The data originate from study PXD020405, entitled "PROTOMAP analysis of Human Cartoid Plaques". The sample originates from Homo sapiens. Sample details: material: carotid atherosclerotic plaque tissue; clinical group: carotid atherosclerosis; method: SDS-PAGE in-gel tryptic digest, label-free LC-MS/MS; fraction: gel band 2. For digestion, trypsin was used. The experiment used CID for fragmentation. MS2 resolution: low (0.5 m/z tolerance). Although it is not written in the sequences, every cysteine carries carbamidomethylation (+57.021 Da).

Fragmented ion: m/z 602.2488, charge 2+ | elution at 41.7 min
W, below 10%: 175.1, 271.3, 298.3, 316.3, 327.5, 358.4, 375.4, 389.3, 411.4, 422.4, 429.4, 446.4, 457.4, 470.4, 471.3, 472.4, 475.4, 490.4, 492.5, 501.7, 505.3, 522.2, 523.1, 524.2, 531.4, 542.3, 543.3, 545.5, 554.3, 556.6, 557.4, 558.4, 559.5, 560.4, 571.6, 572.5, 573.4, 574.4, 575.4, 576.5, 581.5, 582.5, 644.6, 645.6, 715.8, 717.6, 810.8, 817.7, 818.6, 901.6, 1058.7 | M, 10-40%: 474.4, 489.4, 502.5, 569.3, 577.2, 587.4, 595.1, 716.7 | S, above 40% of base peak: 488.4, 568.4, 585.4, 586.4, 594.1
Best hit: CLDVDECHR
P(correct): 80%
Peaks accounted for: 389.3 b3; 470.4 b4-H2O; 472.4 y3; 488.4 b4; 489.4 b4+i; 585.4 b5-H2O; 716.7 y5; 717.6 y5+i